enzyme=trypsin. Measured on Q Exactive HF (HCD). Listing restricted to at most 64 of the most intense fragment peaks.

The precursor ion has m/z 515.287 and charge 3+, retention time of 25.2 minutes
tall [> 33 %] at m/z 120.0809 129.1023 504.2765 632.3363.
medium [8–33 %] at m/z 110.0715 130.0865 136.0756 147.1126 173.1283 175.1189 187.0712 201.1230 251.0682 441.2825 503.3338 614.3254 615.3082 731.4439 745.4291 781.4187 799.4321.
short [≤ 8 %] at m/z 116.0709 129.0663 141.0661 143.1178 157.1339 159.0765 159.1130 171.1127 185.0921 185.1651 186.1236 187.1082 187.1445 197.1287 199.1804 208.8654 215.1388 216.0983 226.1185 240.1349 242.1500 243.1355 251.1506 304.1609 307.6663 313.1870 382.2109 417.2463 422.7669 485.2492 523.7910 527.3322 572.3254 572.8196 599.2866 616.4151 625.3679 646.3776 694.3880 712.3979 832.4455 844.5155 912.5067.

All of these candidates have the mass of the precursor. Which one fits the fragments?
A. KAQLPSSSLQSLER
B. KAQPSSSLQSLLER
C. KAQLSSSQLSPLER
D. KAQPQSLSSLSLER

A, sequence KAQLPSSSLQSLER. Matched b and y ions: 13 for A, 5 for B, 4 for C and 4 for D.

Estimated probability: 0.99
Peaks accounted for:
* 175.12 = y1
* 304.16 = y2
* 307.67 = y5-H2O^2
* 313.19 = b6^2
* 417.25 = y3
* 441.28 = b4
* 504.28 = y4
* 614.33 = y5-H2O
* 615.31 = y5-NH3
* 625.37 = b6
* 632.34 = y5
* 694.39 = b7-H2O
* 712.40 = b7
* 745.43 = y6
* 781.42 = b8-H2O
* 799.43 = b8
* 832.45 = y7
* 912.51 = b9